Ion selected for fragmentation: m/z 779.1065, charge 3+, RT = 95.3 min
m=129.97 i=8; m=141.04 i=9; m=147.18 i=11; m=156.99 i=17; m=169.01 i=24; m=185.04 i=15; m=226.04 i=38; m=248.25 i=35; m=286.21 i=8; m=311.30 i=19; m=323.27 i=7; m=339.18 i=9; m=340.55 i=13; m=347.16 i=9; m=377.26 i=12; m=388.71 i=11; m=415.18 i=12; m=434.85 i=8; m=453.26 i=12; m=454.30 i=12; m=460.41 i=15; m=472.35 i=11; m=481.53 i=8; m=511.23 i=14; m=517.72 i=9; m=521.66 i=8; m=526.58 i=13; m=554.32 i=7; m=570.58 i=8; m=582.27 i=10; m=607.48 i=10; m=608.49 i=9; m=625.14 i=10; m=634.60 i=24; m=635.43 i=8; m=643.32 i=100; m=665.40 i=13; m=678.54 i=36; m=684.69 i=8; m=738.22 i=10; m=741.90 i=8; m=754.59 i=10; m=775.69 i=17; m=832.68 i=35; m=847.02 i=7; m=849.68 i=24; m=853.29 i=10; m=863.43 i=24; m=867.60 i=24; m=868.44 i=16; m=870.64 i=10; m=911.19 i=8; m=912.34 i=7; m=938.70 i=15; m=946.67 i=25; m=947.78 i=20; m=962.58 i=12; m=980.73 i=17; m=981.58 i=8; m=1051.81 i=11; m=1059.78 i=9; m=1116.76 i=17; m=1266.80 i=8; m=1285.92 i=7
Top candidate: ALTGEGPAGIIAPAGINGPAFLVTK
Confidence: 0.99
Not ruled out: n/a
Molecular formula: C107H175N27O31 | Theoretical neutral mass: 2334.2947 Da | Error: +1.3 ppm | Explained intensity: 48% | Bond coverage: 16 of 24 | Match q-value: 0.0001 | Neutral mass: 2334.298 Da | Order not fixed by the main ion series: A1-T3, G4-E5, G6-G9, P13-A14, L22-V23
Fragment matches: 147.18 (y1), 248.25 (y2), 286.21 (b3), 460.41 (y4), 472.35 (b5), 526.58 (b12^2), 607.48 (y5), 643.32 (y13^2), 678.54 (y6), 754.59 (b9), 775.69 (y7), 832.68 (y8), 867.60 (b10), 868.44 (b10 isotope), 938.70 (b21^2), 946.67 (y9), 962.58 (b11-H2O), 980.73 (b11), 981.58 (b11 isotope), 1051.81 (b12), 1059.78 (y10), 1116.76 (y11), 1266.80 (y13-H2O)

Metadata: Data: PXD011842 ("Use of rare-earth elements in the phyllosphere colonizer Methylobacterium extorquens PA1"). The origin of the sample is Methylorubrum extorquens PA1. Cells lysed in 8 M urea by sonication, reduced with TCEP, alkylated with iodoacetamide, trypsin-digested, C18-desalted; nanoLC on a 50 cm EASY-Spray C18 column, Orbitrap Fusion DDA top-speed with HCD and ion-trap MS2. Conditions of this sample: strain: PA1; material: bacterial cells. The proteins had been digested by trypsin. For these measurements the instrument was Orbitrap Fusion and fragmentation was done by HCD. MS2 resolution: low (0.5 m/z tolerance).